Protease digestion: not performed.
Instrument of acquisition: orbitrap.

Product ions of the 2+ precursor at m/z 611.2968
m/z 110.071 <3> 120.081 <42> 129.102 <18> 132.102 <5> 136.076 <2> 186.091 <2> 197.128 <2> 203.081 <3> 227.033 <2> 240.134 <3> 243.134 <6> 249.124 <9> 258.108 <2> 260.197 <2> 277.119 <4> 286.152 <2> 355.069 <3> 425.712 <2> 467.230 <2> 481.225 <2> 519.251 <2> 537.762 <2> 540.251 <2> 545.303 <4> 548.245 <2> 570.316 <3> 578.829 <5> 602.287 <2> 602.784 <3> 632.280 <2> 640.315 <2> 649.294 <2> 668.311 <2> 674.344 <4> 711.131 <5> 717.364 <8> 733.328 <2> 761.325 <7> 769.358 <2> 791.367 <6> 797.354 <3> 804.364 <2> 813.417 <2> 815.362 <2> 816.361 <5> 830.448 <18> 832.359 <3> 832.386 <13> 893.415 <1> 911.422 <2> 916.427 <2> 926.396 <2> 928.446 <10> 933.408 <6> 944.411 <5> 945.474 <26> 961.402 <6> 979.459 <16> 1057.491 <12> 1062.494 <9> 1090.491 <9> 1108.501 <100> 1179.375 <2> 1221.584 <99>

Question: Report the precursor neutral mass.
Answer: (m/z − 1.00728) × 2 = 1220.579 Da.

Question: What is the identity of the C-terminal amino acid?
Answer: L/I = leucine or isoleucine.

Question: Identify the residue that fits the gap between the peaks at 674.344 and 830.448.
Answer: Gap: 156.104 | Match: arginine (R) | Residue mass: 156.101

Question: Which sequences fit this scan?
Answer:
* FEDRERQEL	near certain

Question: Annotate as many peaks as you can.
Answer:
ion	m/z
imm(F)	120.081
y1	132.102
y2-H2O	243.134
a2	249.124
b2	277.119
b7²⁺	481.225
y8²⁺	537.762
y4	545.303
b4	548.245
precursor-H2O²⁺	602.287
precursor-NH3²⁺	602.784
y5	674.344
y6-NH3	813.417
b6-NH3	816.361
y6	830.448
y7-NH3	928.446
y7	945.474
y8-NH3	1057.491
a8	1062.494
b8	1090.491
precursor	1221.584

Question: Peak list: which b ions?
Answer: b2, b4, b7 and b8.

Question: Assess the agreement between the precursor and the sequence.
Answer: +0.4 ppm, based on a calculated m/z of 611.2966.

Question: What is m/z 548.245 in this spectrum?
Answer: The m/z 548.245 peak is b4, meaning the first 4 residues (FEDR), charge 1+.

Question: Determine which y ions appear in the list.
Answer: y1, y4, y5, y6, y7 and y8.